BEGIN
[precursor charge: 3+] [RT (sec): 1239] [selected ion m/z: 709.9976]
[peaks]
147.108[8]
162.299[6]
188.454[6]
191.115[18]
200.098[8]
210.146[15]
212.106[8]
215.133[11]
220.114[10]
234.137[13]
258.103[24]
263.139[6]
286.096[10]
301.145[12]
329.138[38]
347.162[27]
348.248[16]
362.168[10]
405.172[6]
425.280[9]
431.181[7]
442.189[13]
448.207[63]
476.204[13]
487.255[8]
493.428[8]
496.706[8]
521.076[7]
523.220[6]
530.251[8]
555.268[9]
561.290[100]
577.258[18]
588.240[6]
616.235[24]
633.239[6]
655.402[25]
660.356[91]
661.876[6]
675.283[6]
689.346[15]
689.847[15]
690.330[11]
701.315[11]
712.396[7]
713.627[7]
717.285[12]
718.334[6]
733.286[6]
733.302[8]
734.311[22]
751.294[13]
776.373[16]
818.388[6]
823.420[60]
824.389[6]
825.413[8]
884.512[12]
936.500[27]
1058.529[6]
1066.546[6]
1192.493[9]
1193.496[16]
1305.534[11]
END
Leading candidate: ADAAFTC[Propionamide]PGSAELYVITGDR
ID confidence: high, 90%
Modified residues: propionamide on C7
Theoretical neutral mass: 2126.9943 Da
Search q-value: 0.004
Observed mass: 2126.971 Da
Order not fixed by the main ion series: A1-A3, P8-E12, G18-R20
Assignments: 561.29 is y_5, 660.36 is y_6, 448.21 is y_4, 823.42 is y_7, 329.14 is b_4, 936.50 is y_8, 347.16 is y_3, 258.10 is b_3, 577.26 is b_6, 776.37 is y_14++, 689.85 is y_13++ iso1, 689.35 is y_13++, 476.20 is b_5, 751.29 is b_7, 442.19 is internal PGSAE, 301.15 is a_4, 215.13 is internal IT, 1305.53 is b_13, 555.27 is internal PGSAEL, 1192.49 is b_12, 733.30 is b_7-H2O, 431.18 is y_4-NH3, 818.39 is y_15-NH3++, 263.14 is internal YV, 405.17 is internal DAAF

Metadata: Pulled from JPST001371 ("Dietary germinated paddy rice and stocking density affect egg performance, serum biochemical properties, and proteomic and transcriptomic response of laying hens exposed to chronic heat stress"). The sample originates from Gallus gallus. Serum proteins reduced with DTT, alkylated with iodoacetamide, trypsin-digested; nanoLC on C18 (30 min gradient) coupled to Bruker impact II Q-TOF, positive-mode CID MS/MS; each sample injected in triplicate. Recorded for this sample: strain: Hy-line Brown; material: serum; heat stress: chronic cyclic 27-35 °C; method: nanoLC-MS/MS Q-TOF positive mode. Proteolytic enzyme: trypsin.